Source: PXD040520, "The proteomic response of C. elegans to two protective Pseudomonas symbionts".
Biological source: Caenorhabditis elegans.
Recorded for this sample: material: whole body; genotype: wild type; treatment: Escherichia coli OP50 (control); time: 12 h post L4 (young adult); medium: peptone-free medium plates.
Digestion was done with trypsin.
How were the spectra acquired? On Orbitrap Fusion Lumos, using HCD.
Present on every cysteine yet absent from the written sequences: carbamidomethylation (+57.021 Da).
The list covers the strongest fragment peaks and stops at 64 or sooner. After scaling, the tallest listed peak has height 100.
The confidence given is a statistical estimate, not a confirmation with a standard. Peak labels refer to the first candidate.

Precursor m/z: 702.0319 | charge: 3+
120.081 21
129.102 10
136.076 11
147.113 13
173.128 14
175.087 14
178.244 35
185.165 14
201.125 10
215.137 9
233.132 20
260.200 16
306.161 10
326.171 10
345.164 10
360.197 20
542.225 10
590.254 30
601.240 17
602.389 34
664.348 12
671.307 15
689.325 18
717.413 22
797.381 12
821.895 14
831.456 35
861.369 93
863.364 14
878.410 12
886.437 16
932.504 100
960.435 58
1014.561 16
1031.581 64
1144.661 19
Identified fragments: 147.113 -> y1; 260.200 -> y2; 602.389 -> y6; 717.413 -> y7; 831.456 -> y8; 932.504 -> y9; 1031.581 -> y10; 1144.661 -> y11; 360.197 -> b3; 590.254 -> b5; 689.325 -> b6; 861.369 -> b8; 960.435 -> b9; 129.102 -> y1-H2O; 1014.561 -> y10-NH3; 671.307 -> b6-H2O; 233.132 -> a2; 173.128 -> internal-VT-CO; 201.125 -> internal-VT
Possible peptides:
  M(+15.99)LVDDVGDVIVTNDGATILK | very high
Chemical formula: C90H154N22O33S
Error: -1.5 ppm
Explained intensity: 72%
Bonds covered: 12 of 19
Protein match: T-complex protein 1 subunit alpha (cct-1, P41988)
Observed mass: 2103.074 Da
Order not shown by the fragments: M1-V3, G7-D8, G15-I18